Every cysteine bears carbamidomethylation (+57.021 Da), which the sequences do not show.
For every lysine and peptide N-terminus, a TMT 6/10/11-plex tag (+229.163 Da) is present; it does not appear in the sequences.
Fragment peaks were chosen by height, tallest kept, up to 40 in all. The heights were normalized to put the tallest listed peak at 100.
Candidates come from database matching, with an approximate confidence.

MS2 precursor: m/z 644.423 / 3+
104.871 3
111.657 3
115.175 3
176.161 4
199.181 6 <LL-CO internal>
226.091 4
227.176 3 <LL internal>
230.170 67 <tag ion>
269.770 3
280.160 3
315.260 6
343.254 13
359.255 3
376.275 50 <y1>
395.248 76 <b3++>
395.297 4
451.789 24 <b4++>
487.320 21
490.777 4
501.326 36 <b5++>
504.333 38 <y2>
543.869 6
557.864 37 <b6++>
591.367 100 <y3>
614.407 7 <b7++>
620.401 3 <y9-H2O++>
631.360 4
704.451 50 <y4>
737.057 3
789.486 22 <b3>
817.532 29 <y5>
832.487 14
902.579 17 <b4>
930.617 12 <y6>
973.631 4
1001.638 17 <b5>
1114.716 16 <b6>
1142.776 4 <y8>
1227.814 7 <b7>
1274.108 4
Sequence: KSDIVLLLSQK (prob. 99%)
Formula: C80[13C]12H162N17[15N]3O23
Monoisotopic mass: 1930.2435 Da
Share of listed intensity explained: 85%
Protein's organism: Homo sapiens
Neutral mass: 1930.247 Da
Residues the ladder does not order: K1-D3

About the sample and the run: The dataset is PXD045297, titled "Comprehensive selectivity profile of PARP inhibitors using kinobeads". Sample species: Homo sapiens. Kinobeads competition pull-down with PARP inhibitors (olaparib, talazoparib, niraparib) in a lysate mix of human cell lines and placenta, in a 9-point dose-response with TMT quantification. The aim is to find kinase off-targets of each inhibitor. Sample details: material: lysate mix of HEK293, K-562, HepG2 cells and placenta; method: kinobeads pull-down, TMT labelled. The proteins were cleaved with trypsin.